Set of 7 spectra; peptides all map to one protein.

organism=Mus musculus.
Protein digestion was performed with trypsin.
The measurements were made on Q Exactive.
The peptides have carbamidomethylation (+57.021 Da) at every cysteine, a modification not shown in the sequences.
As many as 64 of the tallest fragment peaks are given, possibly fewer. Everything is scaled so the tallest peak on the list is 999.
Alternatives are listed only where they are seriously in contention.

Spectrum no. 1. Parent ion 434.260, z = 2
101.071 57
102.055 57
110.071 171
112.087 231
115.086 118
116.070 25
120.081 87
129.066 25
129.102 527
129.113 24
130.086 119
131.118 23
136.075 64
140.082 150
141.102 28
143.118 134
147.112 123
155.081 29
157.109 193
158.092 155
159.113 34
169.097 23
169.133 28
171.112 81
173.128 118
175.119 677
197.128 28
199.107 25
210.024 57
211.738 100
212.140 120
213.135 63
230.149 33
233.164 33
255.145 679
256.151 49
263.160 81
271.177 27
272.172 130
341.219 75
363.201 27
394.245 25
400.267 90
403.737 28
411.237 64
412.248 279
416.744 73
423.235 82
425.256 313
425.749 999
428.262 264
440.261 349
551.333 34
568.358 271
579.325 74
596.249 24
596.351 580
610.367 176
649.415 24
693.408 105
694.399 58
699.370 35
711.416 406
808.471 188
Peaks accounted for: 175.119 (y1), 272.172 (y2), 440.261 (y4), 610.367 (y6), 711.416 (y7), 428.262 (b4), 263.160 (b5²⁺), 596.351 (b6), 693.408 (b7), 157.109 (y1-H2O), 158.092 (y1-NH3), 255.145 (y2-NH3), 423.235 (y4-NH3), 411.237 (b4-NH3), 579.325 (b6-NH3), 129.113 (a1), 400.267 (a4), 568.358 (a6), 425.256 (parent-H2O²⁺), 425.749 (parent-NH3²⁺), 141.102 (int. PA-CO), 143.118 (int. GI-CO), 169.097 (int. PA), 171.112 (int. GI), 112.087 (imm. R-NH3)
Hits:
1. RTGIPAPR (near certain, 99%)

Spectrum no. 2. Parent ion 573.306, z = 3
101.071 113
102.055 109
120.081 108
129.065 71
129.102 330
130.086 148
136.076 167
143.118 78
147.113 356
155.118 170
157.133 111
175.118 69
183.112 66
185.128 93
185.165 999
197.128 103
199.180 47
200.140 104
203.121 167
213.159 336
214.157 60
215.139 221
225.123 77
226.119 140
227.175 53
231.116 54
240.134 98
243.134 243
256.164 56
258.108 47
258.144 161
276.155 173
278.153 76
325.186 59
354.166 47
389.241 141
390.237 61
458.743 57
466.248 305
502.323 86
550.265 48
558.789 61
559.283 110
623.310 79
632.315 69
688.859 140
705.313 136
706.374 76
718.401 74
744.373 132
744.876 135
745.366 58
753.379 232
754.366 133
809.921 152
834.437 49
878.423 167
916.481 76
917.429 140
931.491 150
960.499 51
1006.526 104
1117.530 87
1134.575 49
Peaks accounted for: 147.113 (y1), 276.155 (y2), 389.241 (y3), 502.323 (y4), 718.401 (y6), 878.423 (y7), 1006.526 (y8), 1134.575 (y9), 632.315 (y10²⁺), 688.859 (y11²⁺), 753.379 (y12²⁺), 809.921 (y13²⁺), 213.159 (b2), 129.102 (y1-H2O), 130.086 (y1-NH3), 258.144 (y2-H2O), 558.789 (y9-H2O²⁺), 559.283 (y9-NH3²⁺), 623.310 (y10-H2O²⁺), 744.373 (y12-H2O²⁺), 185.165 (a2), 199.180 (int. IL-CO), 215.139 (int. LE-CO), 225.123 (int. LE-H2O), 227.175 (int. IL), 243.134 (int. LE), 258.108 (int. EQ), 101.071 (imm. Q), 102.055 (imm. E), 744.876 (y12-H2O²⁺ isotope)
Hits:
1. VLELEQKCTDILEK (near certain, 99%)

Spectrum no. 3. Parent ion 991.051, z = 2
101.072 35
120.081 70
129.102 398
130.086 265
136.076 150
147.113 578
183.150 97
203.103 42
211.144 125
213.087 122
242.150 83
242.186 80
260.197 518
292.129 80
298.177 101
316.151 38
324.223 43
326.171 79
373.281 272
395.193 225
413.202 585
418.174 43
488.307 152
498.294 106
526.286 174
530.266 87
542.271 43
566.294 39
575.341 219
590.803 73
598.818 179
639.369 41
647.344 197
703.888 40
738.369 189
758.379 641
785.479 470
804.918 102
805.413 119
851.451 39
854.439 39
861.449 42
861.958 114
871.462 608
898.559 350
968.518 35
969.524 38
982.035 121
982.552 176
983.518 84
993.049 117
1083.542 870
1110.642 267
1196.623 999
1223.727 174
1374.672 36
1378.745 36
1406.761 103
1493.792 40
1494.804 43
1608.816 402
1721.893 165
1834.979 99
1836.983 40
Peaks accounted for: 147.113 (y1), 260.197 (y2), 373.281 (y3), 488.307 (y4), 575.341 (y5), 785.479 (y7), 898.559 (y8), 1110.642 (y10), 1223.727 (y11), 530.266 (b5), 758.379 (b7), 871.462 (b8), 968.518 (b9), 1083.542 (b10), 542.271 (b10²⁺), 1196.623 (b11), 598.818 (b11²⁺), 647.344 (b12²⁺), 1406.761 (b13), 703.888 (b13²⁺), 1493.792 (b14), 1608.816 (b15), 804.918 (b15²⁺), 1721.893 (b16), 861.449 (b16²⁺), 1834.979 (b17), 129.102 (y1-H2O), 130.086 (y1-NH3), 242.186 (y2-H2O), 498.294 (y9-H2O²⁺), 854.439 (b8-NH3), 982.035 (parent-H2O²⁺), 982.552 (parent-NH3²⁺), 183.150 (int. LP-CO), 211.144 (int. LP), 213.087 (int. PD), 298.177 (int. PLS), 316.151 (int. LSD), 326.171 (int. DLP), 413.202 (int. PLSD), 526.286 (int. PLSDL), 639.369 (int. PLSDLL), 101.072 (imm. Q), 805.413 (b15²⁺ isotope), 969.524 (b9 isotope), 1494.804 (b14 isotope)
Hits:
1. GTSQRLDLPDLPLSDLLK (near certain, 99%)

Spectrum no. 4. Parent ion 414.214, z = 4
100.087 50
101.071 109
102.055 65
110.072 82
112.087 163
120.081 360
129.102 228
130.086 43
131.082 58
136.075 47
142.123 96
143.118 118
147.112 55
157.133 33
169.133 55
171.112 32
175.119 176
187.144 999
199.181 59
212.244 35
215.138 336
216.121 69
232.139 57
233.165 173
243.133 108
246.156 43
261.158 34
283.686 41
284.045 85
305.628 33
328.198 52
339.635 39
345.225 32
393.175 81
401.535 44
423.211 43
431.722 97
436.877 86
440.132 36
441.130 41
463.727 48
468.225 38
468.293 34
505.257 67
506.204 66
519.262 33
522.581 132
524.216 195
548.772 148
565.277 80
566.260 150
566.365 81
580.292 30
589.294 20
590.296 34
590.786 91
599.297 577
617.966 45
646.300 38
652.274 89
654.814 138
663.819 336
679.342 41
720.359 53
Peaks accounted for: 175.119 (y1), 431.722 (y6²⁺), 505.257 (y7²⁺), 548.772 (y8²⁺), 599.297 (y9²⁺), 663.819 (y10²⁺), 720.359 (y11²⁺), 215.138 (b2), 580.292 (y4-NH3), 423.211 (y6-NH3²⁺), 590.296 (y9-H2O²⁺), 590.786 (y9-NH3²⁺), 654.814 (y10-H2O²⁺), 187.144 (a2), 243.133 (int. LE), 101.071 (imm. Q), 102.055 (imm. E), 110.072 (imm. H), 112.087 (imm. R-NH3), 120.081 (imm. F)
Hits:
1. TILETSFHQHRER (near certain, 99%)

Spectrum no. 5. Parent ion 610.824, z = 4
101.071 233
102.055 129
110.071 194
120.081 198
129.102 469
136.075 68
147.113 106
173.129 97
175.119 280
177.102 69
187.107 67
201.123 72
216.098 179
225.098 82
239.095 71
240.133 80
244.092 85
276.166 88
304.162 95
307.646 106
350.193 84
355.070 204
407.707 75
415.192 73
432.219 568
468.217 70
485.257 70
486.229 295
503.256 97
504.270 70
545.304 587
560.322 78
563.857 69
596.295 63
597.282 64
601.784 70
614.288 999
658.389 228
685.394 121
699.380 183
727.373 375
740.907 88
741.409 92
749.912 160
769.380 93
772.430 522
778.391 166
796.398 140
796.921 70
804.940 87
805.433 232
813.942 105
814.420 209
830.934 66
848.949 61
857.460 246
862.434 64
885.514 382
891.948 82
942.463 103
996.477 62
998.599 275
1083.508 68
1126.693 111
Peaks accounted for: 175.119 (y1), 304.162 (y2), 432.219 (y3), 545.304 (y4), 658.389 (y5), 772.430 (y6), 885.514 (y7), 998.599 (y8), 1126.693 (y9), 685.394 (y11²⁺), 749.912 (y12²⁺), 813.942 (y13²⁺), 857.460 (y14²⁺), 486.229 (b4), 614.288 (b5), 307.646 (b5²⁺), 727.373 (b6), 407.707 (b7²⁺), 942.463 (b8), 778.391 (b13²⁺), 891.948 (b15²⁺), 415.192 (y3-NH3), 740.907 (y12-H2O²⁺), 804.940 (y13-H2O²⁺), 805.433 (y13-NH3²⁺), 848.949 (y14-NH3²⁺), 468.217 (b4-H2O), 796.398 (b7-H2O), 769.380 (b13-H2O²⁺), 102.055 (a1), 699.380 (a6), 173.129 (int. LS-CO), 201.123 (int. LS), 216.098 (int. SQ), 244.092 (int. EN), 101.071 (imm. Q), 741.409 (y12-H2O²⁺ isotope)
Hits:
1. ERAEQLSQENEKLINLLQER (near certain, 99%)

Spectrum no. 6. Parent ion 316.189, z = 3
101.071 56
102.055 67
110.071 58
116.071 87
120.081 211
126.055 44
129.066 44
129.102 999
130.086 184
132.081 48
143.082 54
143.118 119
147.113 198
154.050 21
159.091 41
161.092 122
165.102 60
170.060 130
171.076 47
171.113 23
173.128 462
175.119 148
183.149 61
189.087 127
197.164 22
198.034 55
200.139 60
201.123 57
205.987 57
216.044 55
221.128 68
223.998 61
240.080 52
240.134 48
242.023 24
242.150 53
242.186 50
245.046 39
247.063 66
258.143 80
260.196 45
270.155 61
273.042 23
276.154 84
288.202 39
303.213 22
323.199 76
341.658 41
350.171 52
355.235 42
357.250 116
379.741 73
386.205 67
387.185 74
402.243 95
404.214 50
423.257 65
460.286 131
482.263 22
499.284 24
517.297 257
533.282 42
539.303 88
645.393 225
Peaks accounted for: 147.113 (y1), 276.154 (y2), 404.214 (y3), 517.297 (y4), 645.393 (y5), 323.199 (y5²⁺), 379.741 (y6²⁺), 423.257 (y7²⁺), 189.087 (b2), 129.102 (y1-H2O), 130.086 (y1-NH3), 258.143 (y2-H2O), 386.205 (y3-H2O), 387.185 (y3-NH3), 499.284 (y4-H2O), 171.076 (b2-H2O), 161.092 (a2), 101.071 (imm. Q), 102.055 (imm. E)
Hits:
1. TSLKLQEK (near certain, 99%)

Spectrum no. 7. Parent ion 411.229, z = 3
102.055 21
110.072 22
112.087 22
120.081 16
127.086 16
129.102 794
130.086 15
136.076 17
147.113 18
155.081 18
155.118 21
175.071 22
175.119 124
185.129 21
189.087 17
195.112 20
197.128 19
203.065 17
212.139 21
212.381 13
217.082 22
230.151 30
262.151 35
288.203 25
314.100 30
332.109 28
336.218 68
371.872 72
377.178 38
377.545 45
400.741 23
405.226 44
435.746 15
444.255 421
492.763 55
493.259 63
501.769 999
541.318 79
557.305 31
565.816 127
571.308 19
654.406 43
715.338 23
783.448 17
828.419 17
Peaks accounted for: 175.119 (y1), 288.203 (y2), 336.218 (y5²⁺), 400.741 (y6²⁺), 444.255 (y7²⁺), 501.769 (y8²⁺), 565.816 (y9²⁺), 377.545 (y9³⁺), 230.151 (b2), 541.318 (y4-NH3), 654.406 (y5-NH3), 783.448 (y6-NH3), 435.746 (y7-NH3²⁺), 492.763 (y8-H2O²⁺), 493.259 (y8-NH3²⁺), 557.305 (y9-NH3²⁺), 212.139 (b2-H2O), 405.226 (parent-H2O³⁺), 175.071 (int. DS-CO), 189.087 (int. SE-CO), 203.065 (int. DS), 217.082 (int. SE), 314.100 (int. DSE-H2O), 332.109 (int. DSE), 102.055 (imm. E), 112.087 (imm. R-NH3)
Hits:
1. TKDSEINRLR (near certain, 99%)

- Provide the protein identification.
  Cytospin-B (Specc1, Q5SXY1).

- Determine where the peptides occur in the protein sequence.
  RTGIPAPR (101-108), TKDSEINRLR (178-187), TILETSFHQHRER (419-431), ERAEQLSQENEKLINLLQER (430-449), VLELEQKCTDILEK (462-475), TSLKLQEK (643-650), GTSQRLDLPDLPLSDLLK (880-897).

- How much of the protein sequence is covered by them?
  89 of its 1067 residues (8%).